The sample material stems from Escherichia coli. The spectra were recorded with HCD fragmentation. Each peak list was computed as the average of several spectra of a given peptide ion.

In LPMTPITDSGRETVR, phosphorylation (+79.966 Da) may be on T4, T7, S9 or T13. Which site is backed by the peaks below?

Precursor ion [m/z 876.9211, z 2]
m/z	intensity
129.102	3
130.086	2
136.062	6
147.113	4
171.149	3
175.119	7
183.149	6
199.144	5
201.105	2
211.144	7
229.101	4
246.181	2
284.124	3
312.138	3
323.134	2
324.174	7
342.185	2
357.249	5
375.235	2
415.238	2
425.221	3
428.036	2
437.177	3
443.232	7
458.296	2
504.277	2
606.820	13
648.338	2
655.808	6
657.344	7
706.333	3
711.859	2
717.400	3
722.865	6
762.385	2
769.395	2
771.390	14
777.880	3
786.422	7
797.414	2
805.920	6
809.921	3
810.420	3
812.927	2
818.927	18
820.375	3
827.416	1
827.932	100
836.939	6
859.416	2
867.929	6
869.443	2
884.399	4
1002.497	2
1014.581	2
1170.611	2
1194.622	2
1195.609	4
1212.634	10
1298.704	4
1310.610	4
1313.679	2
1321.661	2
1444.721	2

S9 is the modified position, so the peptide reads LPMTPITDS[Phospho]GRETVR. Ion(s) b8 at 869.443 and y7 at 884.399: match for S9, no match for T7. Looking at y3 at 375.235, y4 at 504.277 and y6 at 717.400, the match is with S9, not with T13. Putting the modification on S9 matches b4 at 443.232, y11^2 at 655.808 and y7 at 884.399; putting it on T4 does not.

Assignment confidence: 99%
Fragment ions:
175.119 y1
183.149 a2
201.105 internal-PM-CO
211.144 b2
229.101 internal-PM
324.174 b3-H2O
342.185 b3
375.235 y3
415.238 a4
425.221 b4-H2O
443.232 b4
504.277 y4
606.820 y11-H3PO4^2
655.808 y11^2
657.344 y12-H3PO4^2
706.333 y12^2
717.400 y6
722.865 y13-H3PO4^2
771.390 y14-H3PO4^2
786.422 y7-H3PO4
820.375 y14^2
827.932 p-H3PO4^2
869.443 b8
884.399 y7
1002.497 y9-H3PO4
1212.634 y11-H3PO4
1310.610 y11
1313.679 y12-H3PO4
1444.721 y13-H3PO4